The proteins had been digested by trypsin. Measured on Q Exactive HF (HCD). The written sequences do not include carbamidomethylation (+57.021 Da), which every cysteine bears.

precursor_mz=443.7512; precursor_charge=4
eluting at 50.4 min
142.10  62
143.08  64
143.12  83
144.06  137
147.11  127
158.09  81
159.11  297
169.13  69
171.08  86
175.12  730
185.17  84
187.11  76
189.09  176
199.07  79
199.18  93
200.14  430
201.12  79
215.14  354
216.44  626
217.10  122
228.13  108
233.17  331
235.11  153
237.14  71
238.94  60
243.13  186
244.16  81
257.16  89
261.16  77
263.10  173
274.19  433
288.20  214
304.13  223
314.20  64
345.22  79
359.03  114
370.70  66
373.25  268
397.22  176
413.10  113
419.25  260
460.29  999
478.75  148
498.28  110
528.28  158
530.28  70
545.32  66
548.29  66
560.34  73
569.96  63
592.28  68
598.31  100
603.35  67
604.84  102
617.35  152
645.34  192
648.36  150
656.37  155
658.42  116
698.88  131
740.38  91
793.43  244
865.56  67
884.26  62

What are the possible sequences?
TRLGIDHYVASVSVVR
Conf.: 0.99

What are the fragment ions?
y1 = 175.12, y2 = 274.19, y3 = 373.25, y4 = 460.29, b6 = 656.37, b7 = 793.43, b7^2+ = 397.22, b8^2+ = 478.75, b9^2+ = 528.28, y1-NH3 = 158.09, y2-NH3 = 257.16, b11-H2O^2+ = 598.31

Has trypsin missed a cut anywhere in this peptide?
n = 1; after R2.

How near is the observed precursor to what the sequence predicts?
Theory gives m/z 443.7508; the error is then +0.9 ppm.

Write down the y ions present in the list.
y1, y2, y3 and y4.